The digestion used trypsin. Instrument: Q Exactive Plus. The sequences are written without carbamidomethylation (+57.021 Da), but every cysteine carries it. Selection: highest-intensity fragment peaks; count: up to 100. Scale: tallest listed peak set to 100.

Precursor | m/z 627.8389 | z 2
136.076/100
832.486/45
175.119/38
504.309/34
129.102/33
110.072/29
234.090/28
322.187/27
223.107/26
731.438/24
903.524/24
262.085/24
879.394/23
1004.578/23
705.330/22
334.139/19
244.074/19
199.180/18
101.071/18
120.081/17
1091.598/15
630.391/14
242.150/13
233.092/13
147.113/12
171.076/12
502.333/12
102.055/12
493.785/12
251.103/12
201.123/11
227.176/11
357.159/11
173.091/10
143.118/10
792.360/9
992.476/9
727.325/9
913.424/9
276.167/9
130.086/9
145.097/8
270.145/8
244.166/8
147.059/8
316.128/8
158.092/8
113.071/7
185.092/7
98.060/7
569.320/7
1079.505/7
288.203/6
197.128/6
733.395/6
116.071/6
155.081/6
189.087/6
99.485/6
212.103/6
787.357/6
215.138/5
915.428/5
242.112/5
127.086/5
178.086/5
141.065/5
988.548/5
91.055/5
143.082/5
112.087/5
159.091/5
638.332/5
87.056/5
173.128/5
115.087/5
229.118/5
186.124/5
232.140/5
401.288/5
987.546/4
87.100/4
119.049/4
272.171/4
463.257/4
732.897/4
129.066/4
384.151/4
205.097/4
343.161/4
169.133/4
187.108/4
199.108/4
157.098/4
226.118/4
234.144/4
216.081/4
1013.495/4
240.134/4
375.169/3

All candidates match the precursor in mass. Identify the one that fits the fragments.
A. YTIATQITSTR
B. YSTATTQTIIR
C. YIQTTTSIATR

Option B.

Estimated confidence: almost certain, 99%
Matched peaks:
ion	m/z
imm(Q)	101.07
imm(R-NH3)	112.09
imm(Y)	136.08
y1-NH3	158.09
y1	175.12
a2	223.11
b2-H2O	233.09
b2	251.10
y2	288.20
b3-H2O	334.14
y3	401.29
y9-H2O 2+	493.79
y4	502.33
y5	630.39
y6	731.44
y7	832.49
y8	903.52
y9-NH3	987.55
y9-NH3 isotope	988.55
y9	1004.58
y10	1091.60